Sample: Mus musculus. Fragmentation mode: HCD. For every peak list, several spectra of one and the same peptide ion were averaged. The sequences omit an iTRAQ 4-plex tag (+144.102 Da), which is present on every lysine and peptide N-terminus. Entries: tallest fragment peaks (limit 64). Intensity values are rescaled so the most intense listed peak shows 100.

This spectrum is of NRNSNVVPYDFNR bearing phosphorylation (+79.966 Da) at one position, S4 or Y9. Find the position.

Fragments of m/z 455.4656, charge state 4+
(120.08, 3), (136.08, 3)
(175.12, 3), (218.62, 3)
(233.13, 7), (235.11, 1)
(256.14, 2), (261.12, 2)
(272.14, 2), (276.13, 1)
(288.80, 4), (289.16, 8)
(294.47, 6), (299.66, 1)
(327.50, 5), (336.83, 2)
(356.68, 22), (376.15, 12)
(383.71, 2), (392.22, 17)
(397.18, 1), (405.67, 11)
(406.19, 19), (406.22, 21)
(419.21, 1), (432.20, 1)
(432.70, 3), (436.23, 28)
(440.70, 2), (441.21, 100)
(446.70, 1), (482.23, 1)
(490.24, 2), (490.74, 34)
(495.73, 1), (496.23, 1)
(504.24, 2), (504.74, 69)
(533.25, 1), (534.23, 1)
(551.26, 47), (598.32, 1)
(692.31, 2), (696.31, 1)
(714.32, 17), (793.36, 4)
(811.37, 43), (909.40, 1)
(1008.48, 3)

NRNS(ph)NVVPYDFNR, modified at S4. y6++ at 406.19, b7++ at 504.74 and y6 at 811.37 can be matched with the modification on S4, but not with it on Y9.

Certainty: near certain
Peak labels: 120.08 -> immonium F, 136.08 -> immonium Y, 175.12 -> y1, 218.62 -> y3++, 233.13 -> PY-CO internal, 261.12 -> PY internal, 272.14 -> y2-NH3, 276.13 -> y4++, 289.16 -> y2, 299.66 -> b4-H3PO4++, 356.68 -> b5-H3PO4++, 376.15 -> PYD internal, 397.18 -> y6-H2O++, 405.67 -> b5++, 406.19 -> y6++, 419.21 -> y3-NH3, 436.23 -> y3, 446.70 -> b6-NH3++, 495.73 -> b7-H2O++, 496.23 -> b7-NH3++, 504.74 -> b7++, 533.25 -> y4-H2O, 534.23 -> y4-NH3, 551.26 -> y4, 598.32 -> b4-H3PO4, 692.31 -> b10++, 714.32 -> y5, 793.36 -> y6-H2O, 811.37 -> y6, 909.40 -> b6, 1008.48 -> b7